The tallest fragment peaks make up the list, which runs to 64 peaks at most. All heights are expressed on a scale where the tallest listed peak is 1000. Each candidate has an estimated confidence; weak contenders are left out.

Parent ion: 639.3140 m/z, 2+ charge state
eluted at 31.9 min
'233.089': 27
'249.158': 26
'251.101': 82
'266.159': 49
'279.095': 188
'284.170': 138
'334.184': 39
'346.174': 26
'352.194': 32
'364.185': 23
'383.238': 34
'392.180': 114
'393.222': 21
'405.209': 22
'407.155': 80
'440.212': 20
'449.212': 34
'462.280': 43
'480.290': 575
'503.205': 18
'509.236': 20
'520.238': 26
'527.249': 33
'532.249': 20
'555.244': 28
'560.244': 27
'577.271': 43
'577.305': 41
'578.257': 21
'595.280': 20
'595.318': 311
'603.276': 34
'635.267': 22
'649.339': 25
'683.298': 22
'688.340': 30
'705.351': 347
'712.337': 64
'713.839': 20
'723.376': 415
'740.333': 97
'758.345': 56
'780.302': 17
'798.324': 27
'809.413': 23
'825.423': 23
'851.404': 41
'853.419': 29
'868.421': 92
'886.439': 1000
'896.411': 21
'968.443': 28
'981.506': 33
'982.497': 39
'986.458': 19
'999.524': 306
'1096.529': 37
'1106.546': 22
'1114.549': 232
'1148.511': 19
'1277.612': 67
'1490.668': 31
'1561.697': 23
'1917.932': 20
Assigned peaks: 284.17 (y2 +HK); 383.24 (y3 +V); 480.29 (y4 +P); 595.32 (y5 +D); 723.38 (y6 +Q); 886.44 (y7 +Y); 999.52 (y8 +I); 1114.55 (y9 +D); 279.10 (b2 +YD); 392.18 (b3 +I); 555.24 (b4 +Y); 683.30 (b5 +Q); 798.32 (b6 +D); 266.16 (y2-H2O); 462.28 (y4-H2O); 577.31 (y5-H2O); 868.42 (y7-H2O); 981.51 (y8-H2O); 982.50 (y8-NH3); 1096.53 (y9-H2O); 251.10 (a2); 364.19 (a3); 527.25 (a4); 1277.61 (precursor); 334.18 (int(PVH)); 405.21 (int(IYQ)); 407.16 (int(YQD)); 440.21 (int(QDPV)); 449.21 (int(DPVH)); 520.24 (int(DIYQ))
Rank 1: YDIYQDPVHK - confident
Modified residues: none
Formula: C59H84N14O18
Backbone bonds with an ion: 8 of 9
Further peaks fit a co-eluting peptide: HLVANNVDM[Oxidation]VHEDAPLK (3+, m/z 639.98): 649.34 (b6); 809.41 (y7); 1490.67 (b13); 1561.70 (b14)

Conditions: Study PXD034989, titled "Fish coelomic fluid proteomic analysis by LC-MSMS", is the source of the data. Peptides were generated by digestion with trypsin. Instrument | timsTOF Pro.